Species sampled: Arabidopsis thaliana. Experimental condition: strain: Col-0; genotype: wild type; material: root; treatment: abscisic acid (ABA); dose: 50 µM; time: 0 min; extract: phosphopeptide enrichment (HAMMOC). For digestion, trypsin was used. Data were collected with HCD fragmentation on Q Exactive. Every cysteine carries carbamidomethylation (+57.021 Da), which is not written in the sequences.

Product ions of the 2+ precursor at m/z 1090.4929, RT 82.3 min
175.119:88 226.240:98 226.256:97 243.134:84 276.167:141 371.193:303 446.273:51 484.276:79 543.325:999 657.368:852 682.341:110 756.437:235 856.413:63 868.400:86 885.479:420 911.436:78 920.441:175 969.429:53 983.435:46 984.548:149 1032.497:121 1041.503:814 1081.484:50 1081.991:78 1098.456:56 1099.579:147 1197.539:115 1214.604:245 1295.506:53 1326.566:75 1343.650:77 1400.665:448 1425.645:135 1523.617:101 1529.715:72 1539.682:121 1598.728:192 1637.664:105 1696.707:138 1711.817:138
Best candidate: LEQLS[+79.9663]EGEDDVEVNPGLTR
How sure: confident
Modifications: phosphorylation on S5
Elemental formula: C87H143N24O39P
Neutral mass: 2178.971 Da
Order not shown by the fragments: L1-E2, G16-L17
Ions assigned: 175.119 -> y(1) | 243.134 -> b(2) | 276.167 -> y(2) | 371.193 -> b(3) | 446.273 -> y(4) | 484.276 -> b(4) | 543.325 -> y(5) | 657.368 -> y(6) | 682.341 -> b(6)-H3PO4 | 756.437 -> y(7) | 856.413 -> y(16)-H3PO4++ | 868.400 -> b(8)-H3PO4 | 885.479 -> y(8) | 920.441 -> y(17)-H3PO4++ | 969.429 -> y(17)++ | 983.435 -> b(9)-H3PO4 | 984.548 -> y(9) | 1041.503 -> precursor-H3PO4++ | 1081.484 -> precursor-H2O++ | 1081.991 -> precursor-H2O++ M+1 | 1098.456 -> b(10)-H3PO4 | 1099.579 -> y(10) | 1197.539 -> b(11)-H3PO4 | 1214.604 -> y(11) | 1295.506 -> b(11) | 1326.566 -> b(12)-H3PO4 | 1343.650 -> y(12) | 1400.665 -> y(13) | 1425.645 -> b(13)-H3PO4 | 1523.617 -> b(13) | 1529.715 -> y(14) | 1539.682 -> b(14)-H3PO4 | 1598.728 -> y(15)-H3PO4 | 1637.664 -> b(14) | 1696.707 -> y(15) | 1711.817 -> y(16)-H3PO4